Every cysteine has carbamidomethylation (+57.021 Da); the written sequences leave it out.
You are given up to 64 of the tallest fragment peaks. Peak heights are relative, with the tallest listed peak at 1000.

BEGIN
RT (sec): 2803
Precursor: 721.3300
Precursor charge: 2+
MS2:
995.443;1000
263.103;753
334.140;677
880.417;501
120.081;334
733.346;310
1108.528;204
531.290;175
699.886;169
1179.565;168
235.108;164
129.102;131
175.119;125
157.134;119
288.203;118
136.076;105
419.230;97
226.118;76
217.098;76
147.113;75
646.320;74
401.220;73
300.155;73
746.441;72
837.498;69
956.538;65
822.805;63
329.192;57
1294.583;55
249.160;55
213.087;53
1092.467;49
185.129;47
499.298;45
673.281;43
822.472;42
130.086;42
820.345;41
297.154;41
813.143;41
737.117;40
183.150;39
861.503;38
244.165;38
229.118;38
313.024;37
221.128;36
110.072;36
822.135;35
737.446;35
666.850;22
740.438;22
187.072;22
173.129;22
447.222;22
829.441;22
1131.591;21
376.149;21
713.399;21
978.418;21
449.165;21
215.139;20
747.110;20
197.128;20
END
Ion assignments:
y1 +R	175.119
y2 +I	288.203
y4 +NE	531.290
y5 +D	646.320
y6 +S	733.346
y7 +F	880.417
y8 +D	995.443
y9 +I	1108.528
y10 +A	1179.565
y11 +D	1294.583
b2 +FD	263.103
b3 +A	334.140
b4 +I	447.222
y8-17	978.418
a2	235.108
a4	419.230
internal AI-28	157.134
internal AI	185.129
internal DA	187.072
internal ID	229.118
internal DAI	300.155
Imm-F	120.081
Suggested sequence: FDAIDFSDNEIR (90%)
Modifications: none | Formula: C63H92N16O23 | Error: -4.6 ppm | Matched intensity: 71% | Taxon: Homo sapiens | Measured neutral mass: 1440.645 Da | Order not shown by the fragments: N9-E10

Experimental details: Sampled organism(s): Homo sapiens. Fragmentation = HCD.